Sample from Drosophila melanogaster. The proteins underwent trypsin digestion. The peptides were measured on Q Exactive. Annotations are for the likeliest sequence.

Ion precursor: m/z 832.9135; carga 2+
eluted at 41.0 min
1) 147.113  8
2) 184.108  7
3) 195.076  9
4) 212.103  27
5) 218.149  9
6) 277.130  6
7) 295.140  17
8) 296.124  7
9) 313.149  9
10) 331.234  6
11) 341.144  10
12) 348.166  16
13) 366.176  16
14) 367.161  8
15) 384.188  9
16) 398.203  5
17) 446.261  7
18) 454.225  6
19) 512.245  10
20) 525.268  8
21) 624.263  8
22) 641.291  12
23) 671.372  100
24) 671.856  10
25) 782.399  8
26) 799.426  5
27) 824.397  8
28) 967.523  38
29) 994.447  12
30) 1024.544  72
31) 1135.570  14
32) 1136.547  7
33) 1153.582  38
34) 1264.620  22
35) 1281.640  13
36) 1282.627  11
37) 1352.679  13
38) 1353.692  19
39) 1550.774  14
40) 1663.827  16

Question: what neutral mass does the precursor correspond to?
That works out to 1663.812 Da: (m/z − 1.00728) × 2.

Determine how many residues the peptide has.
Number of residues: 16.

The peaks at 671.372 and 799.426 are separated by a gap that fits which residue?
The interval measures 128.054 and matches glutamine (Q), residue mass 128.059.

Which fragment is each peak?
y1	147.11
a2	184.11
b2-NH3	195.08
b2	212.10
y2	218.15
b3-H2O	295.14
b3-NH3	296.12
b3	313.15
y3	331.23
int(PQD)	341.14
b4-H2O	366.18
b4-NH3	367.16
b4	384.19
int(PTAQ)	398.20
y4	446.26
b5	512.25
int(PQDLA)	525.27
b6-NH3	624.26
b6	641.29
y6	671.37
y7-NH3	782.40
y7	799.43
prec-NH3^2+	824.40
y9	967.52
b10	994.45
y10	1024.54
y11-H2O	1135.57
y11-NH3	1136.55
y11	1153.58
y12-NH3	1264.62
y12	1281.64
y13	1352.68
y13 isotope	1353.69
y15	1550.77

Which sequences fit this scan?
NPTAQEGPAQPQDLAK
Estimated probability: 0.99

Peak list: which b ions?
b2, b3, b4, b5, b6 and b10.